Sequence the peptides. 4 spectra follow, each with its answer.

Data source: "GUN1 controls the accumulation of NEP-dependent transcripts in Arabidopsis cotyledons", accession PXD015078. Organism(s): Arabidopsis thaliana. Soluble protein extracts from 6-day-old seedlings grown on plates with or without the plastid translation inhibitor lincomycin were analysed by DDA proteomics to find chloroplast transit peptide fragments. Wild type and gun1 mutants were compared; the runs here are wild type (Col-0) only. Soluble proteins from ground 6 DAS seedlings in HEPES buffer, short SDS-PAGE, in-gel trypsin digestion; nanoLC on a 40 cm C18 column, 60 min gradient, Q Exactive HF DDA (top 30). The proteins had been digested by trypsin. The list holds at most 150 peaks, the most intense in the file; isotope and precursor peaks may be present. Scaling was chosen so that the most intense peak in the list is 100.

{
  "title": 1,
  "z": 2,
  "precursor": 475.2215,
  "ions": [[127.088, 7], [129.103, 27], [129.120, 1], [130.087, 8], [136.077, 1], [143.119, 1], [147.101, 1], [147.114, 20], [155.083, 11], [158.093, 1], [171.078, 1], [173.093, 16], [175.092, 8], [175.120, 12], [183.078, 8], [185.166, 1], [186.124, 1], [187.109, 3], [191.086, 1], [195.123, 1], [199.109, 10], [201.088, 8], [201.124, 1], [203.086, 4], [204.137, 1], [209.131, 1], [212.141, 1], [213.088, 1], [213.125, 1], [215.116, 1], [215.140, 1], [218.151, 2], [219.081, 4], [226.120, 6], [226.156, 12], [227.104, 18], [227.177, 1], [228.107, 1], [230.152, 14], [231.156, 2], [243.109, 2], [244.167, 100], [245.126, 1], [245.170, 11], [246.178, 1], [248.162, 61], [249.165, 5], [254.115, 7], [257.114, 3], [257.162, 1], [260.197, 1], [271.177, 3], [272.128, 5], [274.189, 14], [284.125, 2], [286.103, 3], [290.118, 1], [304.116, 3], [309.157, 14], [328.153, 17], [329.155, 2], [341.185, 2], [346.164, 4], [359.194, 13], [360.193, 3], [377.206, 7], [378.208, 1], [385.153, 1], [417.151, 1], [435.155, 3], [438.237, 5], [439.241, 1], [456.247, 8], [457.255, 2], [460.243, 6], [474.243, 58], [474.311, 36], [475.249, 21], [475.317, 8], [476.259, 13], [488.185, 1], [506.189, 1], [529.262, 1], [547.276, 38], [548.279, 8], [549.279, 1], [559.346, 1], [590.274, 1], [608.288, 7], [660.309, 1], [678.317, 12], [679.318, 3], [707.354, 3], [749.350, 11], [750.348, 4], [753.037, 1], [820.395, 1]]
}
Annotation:
y1 +K: 147.114
y2 +P: 244.167
y3 +D: 359.194
y4 +T: 460.243
y5 +S: 547.276
y6 +M: 678.317
y7 +A: 749.350
y8 +A: 820.395
b2 +EA: 201.088
b3 +A: 272.128
y1-H2O: 129.103
y1-NH3: 130.087
y2-H2O: 226.156
y3-H2O: 341.185
y5-H2O: 529.262
y6-H2O: 660.309
b2-H2O: 183.078
b3-H2O: 254.115
b4-H2O: 385.153
a2: 173.093
internal AM-CO: 175.092
internal MS-CO: 191.086
internal AM: 203.086
internal DP: 213.088
internal MS: 219.081
internal STD-H2O: 286.103
internal AMS: 290.118
internal STD: 304.116
internal MSTD: 435.155
y2 isotope: 245.170
y5 isotope: 548.279
y5 2nd isotope: 549.279
y6 isotope: 679.318
y7 isotope: 750.348
Ranking:
1. EAAMSTDPK	0.99
Modified residues: none
Observed mass: 948.428 Da

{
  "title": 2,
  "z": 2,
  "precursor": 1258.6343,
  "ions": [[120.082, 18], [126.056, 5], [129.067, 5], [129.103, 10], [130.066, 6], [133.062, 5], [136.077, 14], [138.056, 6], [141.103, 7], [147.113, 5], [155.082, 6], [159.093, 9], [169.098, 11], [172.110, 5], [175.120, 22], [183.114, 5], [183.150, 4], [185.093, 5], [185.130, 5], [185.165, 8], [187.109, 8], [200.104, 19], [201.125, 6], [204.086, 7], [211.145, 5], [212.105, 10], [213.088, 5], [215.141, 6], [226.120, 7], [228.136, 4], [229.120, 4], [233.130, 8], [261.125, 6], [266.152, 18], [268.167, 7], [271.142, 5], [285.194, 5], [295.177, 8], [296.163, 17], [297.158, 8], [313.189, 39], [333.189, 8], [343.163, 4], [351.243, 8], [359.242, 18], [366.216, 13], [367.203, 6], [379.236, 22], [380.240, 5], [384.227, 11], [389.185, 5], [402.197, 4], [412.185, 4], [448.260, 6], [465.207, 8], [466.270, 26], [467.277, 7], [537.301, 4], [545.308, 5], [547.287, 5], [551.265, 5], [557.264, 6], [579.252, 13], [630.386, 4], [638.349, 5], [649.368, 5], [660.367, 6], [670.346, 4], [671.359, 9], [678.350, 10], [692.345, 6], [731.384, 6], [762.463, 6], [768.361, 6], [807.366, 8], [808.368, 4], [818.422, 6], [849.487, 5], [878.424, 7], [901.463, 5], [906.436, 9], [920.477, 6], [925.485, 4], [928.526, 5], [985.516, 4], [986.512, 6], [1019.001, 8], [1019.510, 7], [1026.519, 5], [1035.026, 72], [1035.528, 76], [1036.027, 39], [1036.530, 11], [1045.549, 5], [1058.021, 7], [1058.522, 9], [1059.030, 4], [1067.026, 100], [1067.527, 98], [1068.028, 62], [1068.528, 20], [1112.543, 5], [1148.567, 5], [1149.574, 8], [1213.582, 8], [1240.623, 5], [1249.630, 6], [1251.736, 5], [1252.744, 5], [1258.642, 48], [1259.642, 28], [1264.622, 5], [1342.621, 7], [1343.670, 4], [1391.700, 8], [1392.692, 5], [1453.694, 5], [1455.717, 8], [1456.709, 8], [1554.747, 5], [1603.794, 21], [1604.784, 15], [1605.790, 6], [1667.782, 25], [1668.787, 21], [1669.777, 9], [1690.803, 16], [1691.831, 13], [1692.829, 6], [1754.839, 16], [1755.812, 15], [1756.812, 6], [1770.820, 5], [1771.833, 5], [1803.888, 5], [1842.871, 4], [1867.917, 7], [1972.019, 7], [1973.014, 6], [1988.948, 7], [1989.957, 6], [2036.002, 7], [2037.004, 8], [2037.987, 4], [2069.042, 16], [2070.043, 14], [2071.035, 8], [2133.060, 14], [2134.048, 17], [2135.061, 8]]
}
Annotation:
y1 +R: 175.120
y3 +AI: 359.242
y5 +AD: 545.308
y6 +W: 731.384
y7 +S: 818.422
y9 +FM(ox): 1112.543
y10 +T: 1213.582
y11 +E: 1342.621
y12 +L: 1455.717
y14 +PD: 1667.782
y15 +S: 1754.839
y16 +L: 1867.917
y18 +PA: 2036.002
y19 +P: 2133.060
y19 2+: 1067.026
b2 +QA: 200.104
b3 +L: 313.189
b4 +A: 384.227
b7 +PPA: 649.368
b8 +L: 762.463
b9 +S: 849.487
y8-CH4SO: 901.463
y10-CH4SO: 1149.574
y12-CH4SO: 1391.700
y14-CH4SO: 1603.794
y19-CH4SO: 2069.042
y19-CH4SO 2+: 1035.026
y19-H2O 2+: 1058.021
b3-H2O: 295.177
b3-NH3: 296.163
b4-H2O: 366.216
b4-NH3: 367.203
b10-H2O: 928.526
a2: 172.110
a3: 285.194
precursor-H2O 2+: 1249.630
precursor 2+: 1258.642
internal AP-CO: 141.103
internal AP: 169.098
internal LS-H2O: 183.114
internal SP: 185.093
internal AL: 185.130
internal LS: 201.125
internal PD: 213.088
internal DL: 229.120
internal APP: 266.152
internal LAPP: 379.236
internal PPALS: 466.270
imm F: 120.082
imm W: 159.093
internal LAPP isotope: 380.240
internal PPALS isotope: 467.277
y19-CH4SO 2+ isotope: 1035.528
y19-CH4SO 2+ 2nd isotope: 1036.027
y19-CH4SO 2+ 3rd isotope: 1036.530
y19-H2O 2+ isotope: 1058.522
y19-H2O 2+ 2nd isotope: 1059.030
y19 2+ isotope: 1067.527
y19 2+ 2nd isotope: 1068.028
y19 2+ 3rd isotope: 1068.528
y12-CH4SO isotope: 1392.692
y12 isotope: 1456.709
y14-CH4SO isotope: 1604.784
y14-CH4SO 2nd isotope: 1605.790
y14 isotope: 1668.787
y14 2nd isotope: 1669.777
y18 isotope: 2037.004
y19-CH4SO isotope: 2070.043
y19-CH4SO 2nd isotope: 2071.035
y19 isotope: 2134.048
y19 2nd isotope: 2135.061
Ranking:
1. QALAPPALSPDLETFM(ox)SWADAIR	0.99
Modified residues: oxidation on M16
Observed mass: 2515.254 Da

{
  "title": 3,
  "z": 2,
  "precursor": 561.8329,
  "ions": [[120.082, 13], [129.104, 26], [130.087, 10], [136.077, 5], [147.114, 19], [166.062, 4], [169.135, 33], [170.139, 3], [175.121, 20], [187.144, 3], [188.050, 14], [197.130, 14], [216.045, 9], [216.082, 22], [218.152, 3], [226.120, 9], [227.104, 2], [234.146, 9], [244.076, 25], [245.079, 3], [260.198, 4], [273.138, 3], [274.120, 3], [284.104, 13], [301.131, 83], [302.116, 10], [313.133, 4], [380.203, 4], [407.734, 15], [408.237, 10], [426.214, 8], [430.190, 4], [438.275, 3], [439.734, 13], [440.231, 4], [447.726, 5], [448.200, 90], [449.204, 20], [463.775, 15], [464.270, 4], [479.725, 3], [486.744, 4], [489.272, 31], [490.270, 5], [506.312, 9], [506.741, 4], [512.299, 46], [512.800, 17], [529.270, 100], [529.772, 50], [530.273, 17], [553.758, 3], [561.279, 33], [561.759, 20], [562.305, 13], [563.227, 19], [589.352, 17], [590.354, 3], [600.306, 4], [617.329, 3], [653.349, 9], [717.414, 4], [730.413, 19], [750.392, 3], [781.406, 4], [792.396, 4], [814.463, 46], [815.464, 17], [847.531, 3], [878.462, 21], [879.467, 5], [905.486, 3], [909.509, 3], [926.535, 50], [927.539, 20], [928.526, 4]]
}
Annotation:
y1 +K: 147.114
y2 +S: 234.146
y5 +PSA: 489.272
y6 +Q: 617.329
y7 +I: 730.413
y9 +PV: 926.535
y9 2+: 463.775
y10 2+ +P: 512.299
b2 +VP: 197.130
y1-H2O: 129.104
y1-NH3: 130.087
y6-NH3: 600.306
y9-NH3: 909.509
a2: 169.135
internal PVIQ: 438.275
a2 isotope: 170.139
y10 2+ isotope: 512.800
y9 isotope: 927.539
Ranking:
1. VPPVIQPSASK	0.99
Modified residues: none
Observed mass: 1121.651 Da

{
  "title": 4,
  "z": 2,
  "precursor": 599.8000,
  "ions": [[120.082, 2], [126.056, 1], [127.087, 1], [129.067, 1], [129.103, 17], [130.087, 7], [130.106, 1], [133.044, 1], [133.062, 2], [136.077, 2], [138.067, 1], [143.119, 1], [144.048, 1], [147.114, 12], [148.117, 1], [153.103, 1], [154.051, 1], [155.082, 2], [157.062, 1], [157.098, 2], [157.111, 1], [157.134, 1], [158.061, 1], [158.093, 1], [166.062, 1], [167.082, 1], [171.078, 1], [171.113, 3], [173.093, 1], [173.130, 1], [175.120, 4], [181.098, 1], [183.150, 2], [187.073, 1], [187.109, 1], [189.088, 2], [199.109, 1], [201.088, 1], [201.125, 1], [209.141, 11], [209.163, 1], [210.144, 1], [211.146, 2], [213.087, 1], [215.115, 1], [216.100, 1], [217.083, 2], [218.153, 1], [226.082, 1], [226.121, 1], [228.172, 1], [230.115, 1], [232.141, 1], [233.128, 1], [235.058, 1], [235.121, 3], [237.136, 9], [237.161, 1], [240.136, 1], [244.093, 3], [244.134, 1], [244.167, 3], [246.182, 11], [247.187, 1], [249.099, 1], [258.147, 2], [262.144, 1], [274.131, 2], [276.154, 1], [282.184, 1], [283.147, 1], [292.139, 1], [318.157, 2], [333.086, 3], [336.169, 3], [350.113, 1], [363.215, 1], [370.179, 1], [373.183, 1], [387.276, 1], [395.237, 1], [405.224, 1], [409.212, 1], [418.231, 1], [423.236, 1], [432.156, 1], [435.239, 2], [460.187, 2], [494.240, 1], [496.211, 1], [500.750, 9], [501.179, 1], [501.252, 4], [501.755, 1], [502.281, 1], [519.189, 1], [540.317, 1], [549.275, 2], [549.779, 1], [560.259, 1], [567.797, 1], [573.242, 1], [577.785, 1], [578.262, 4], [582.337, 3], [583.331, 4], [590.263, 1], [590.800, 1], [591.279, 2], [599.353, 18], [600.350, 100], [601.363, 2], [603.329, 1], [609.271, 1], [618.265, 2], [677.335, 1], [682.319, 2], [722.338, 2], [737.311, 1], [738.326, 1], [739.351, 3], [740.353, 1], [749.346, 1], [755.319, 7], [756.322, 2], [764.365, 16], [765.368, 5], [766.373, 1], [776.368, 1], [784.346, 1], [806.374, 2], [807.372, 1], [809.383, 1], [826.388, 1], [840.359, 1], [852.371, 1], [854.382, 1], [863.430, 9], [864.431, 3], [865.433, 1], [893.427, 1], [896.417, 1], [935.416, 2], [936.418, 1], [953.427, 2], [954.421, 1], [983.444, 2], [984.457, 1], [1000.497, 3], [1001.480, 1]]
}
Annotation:
y1 +K: 147.114
y2 +V: 246.182
y4 +GD: 418.231
y5 +C(cam): 578.262
y6 +V: 677.335
y7 +S: 764.365
y8 +V: 863.430
y9 +H: 1000.497
y9 2+: 500.750
y10 2+ +P: 549.275
b2 +TP: 199.109
b3 +H: 336.169
b4 +V: 435.239
b9: 953.427
y1-H2O: 129.103
y1-NH3: 130.087
y2-H2O: 228.172
y5-H2O: 560.259
b2-H2O: 181.098
b3-H2O: 318.157
b6-H2O: 603.329
b9-H2O: 935.416
a2: 171.113
precursor-H2O 2+: 590.800
precursor-NH3 2+: 591.279
internal VS: 187.109
internal HV-CO: 209.141
internal PH: 235.121
internal HV: 237.136
internal C(cam)GD: 333.086
internal HVSV: 423.236
internal VC(cam)GD: 432.156
imm C(cam): 133.044
y1-H2O isotope: 130.106
y1 isotope: 148.117
internal HV-CO isotope: 210.144
y2 isotope: 247.187
y9 2+ isotope: 501.252
y9 2+ 2nd isotope: 501.755
y10 2+ isotope: 549.779
y7 isotope: 765.368
y7 2nd isotope: 766.373
y8 isotope: 864.431
y8 2nd isotope: 865.433
b9-H2O isotope: 936.418
Ranking:
1. TPHVSVC(cam)GDVK	0.99
Modified residues: carbamidomethylation on C7
Observed mass: 1197.585 Da